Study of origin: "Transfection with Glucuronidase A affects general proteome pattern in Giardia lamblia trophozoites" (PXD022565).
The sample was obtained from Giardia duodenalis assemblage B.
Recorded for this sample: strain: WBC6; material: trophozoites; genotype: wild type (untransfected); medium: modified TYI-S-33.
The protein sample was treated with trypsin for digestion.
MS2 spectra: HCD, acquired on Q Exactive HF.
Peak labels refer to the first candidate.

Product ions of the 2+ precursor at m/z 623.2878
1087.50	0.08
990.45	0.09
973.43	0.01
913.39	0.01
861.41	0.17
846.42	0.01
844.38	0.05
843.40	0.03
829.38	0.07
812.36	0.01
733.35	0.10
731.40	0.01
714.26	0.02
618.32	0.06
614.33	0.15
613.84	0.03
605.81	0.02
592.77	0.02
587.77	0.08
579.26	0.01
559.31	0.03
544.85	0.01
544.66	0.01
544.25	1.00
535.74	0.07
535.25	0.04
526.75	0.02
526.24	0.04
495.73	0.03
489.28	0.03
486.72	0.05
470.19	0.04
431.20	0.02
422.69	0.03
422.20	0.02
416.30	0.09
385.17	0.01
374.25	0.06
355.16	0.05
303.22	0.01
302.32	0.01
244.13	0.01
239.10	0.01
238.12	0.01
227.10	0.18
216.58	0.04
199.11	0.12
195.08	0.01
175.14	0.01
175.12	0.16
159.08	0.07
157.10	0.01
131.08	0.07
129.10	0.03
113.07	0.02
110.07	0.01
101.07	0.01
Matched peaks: 175.12: y1 +R | 303.22: y2 +K | 374.25: y3 +A | 489.28: y4 +D | 618.32: y5 +E | 733.35: y6 +D | 861.41: y7 +Q | 431.20: y7 2+ | 990.45: y8 +E | 495.73: y8 2+ | 1087.50: y9 +P | 544.25: y9 2+ | 587.77: y10 2+ +S | 159.08: b2 +AS | 385.17: b4 +PE | 843.40: y7-H2O | 844.38: y7-NH3 | 422.20: y7-H2O 2+ | 422.69: y7-NH3 2+ | 973.43: y8-NH3 | 486.72: y8-H2O 2+ | 535.25: y9-H2O 2+ | 535.74: y9-NH3 2+ | 579.26: y10-NH3 2+ | 238.12: b3-H2O | 131.08: a2 | 199.11: int PE-CO | 227.10: int PE | 355.16: int PEQ | 470.19: int PEQD | 714.26: int PEQDED | 101.07: imm. Q
Putative IDs:
1. ASPEQDEDAKR (99%)
Modifications: none
Chemical formula: C49H80N16O22
Mass error: -1.8 ppm
Matched intensity: 80%
Bonds covered: 10 of 10
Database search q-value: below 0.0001
Precursor neutral mass: 1244.561 Da
Order not shown by the fragments: none